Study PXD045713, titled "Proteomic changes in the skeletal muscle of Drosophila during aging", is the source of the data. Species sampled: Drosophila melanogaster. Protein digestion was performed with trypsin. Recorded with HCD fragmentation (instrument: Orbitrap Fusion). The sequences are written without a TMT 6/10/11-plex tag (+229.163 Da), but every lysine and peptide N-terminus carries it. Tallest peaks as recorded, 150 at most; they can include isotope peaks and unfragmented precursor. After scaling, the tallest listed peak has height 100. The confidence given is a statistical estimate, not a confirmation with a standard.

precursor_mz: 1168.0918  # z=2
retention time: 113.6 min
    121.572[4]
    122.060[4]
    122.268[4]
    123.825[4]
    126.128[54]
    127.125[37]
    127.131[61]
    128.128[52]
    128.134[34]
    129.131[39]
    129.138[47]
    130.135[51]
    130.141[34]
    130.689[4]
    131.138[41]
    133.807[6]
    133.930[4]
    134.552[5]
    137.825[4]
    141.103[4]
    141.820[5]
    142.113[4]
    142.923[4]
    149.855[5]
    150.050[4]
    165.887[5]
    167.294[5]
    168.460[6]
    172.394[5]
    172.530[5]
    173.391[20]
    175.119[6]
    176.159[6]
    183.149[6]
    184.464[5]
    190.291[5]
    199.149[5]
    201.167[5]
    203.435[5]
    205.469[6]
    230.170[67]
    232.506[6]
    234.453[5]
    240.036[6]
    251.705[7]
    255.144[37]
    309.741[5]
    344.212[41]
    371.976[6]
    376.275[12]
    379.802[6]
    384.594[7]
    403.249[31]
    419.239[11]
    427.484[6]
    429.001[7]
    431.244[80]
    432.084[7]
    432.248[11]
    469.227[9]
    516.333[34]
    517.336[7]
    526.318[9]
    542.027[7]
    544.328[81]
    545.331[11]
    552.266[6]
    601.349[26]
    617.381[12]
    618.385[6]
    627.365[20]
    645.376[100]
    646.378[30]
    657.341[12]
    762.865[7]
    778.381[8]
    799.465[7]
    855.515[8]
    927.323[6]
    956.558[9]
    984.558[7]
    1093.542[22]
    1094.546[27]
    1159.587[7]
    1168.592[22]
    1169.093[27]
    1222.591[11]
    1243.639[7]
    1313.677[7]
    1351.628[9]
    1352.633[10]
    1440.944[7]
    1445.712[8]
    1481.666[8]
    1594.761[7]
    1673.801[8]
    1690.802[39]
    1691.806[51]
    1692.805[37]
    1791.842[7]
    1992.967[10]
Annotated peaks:
y1 +R: 175.119
y3 +FP: 419.239
y7: 778.381
y10 +AML: 1093.542
y11 +E: 1222.591
y12 +E: 1351.628
y15 +PLE: 1690.802
y16 +T: 1791.842
b1 +N: 344.212
b2 +S: 431.244
b3 +L: 544.328
b4 +T: 645.376
b6 +PL: 855.515
b7 +E: 984.558
b10 +EEA: 1313.677
y2-NH3: 255.144
b3-H2O: 526.318
b4-H2O: 627.365
a2: 403.249
a3: 516.333
a4: 617.381
a7: 956.558
precursor-NH3 2+: 1159.587
internal PLEE: 469.227
cleaved tag: 230.170
reporter: 126.128
reporter: 127.125
reporter: 127.131
reporter: 128.128
reporter: 128.134
reporter: 129.131
reporter: 129.138
reporter: 130.135
reporter: 130.141
reporter: 131.138
b2 iso1: 432.248
a3 iso1: 517.336
b3 iso1: 545.331
a4 iso1: 618.385
b4 iso1: 646.378
y10 iso1: 1094.546
y12 iso1: 1352.633
y15 iso1: 1691.806
y15 iso2: 1692.805
Sequence: NSLTPLEEEAMLASNSFPR (prob. 99%)
Modified residues: only the fixed ones | Molecular formula: C98[13C]4H164N25[15N]O34S | Precursor mass error: -1.6 ppm | Bonds covered: 12 of 18 | Protein match: IA-2 protein tyrosine phosphatase, isoform C (IA-2, Q9VPV8) | Position in protein: 561-579 | Species: Drosophila melanogaster | Order not shown by the fragments: P5-L6, M11-L12, A13-S16, F17-P18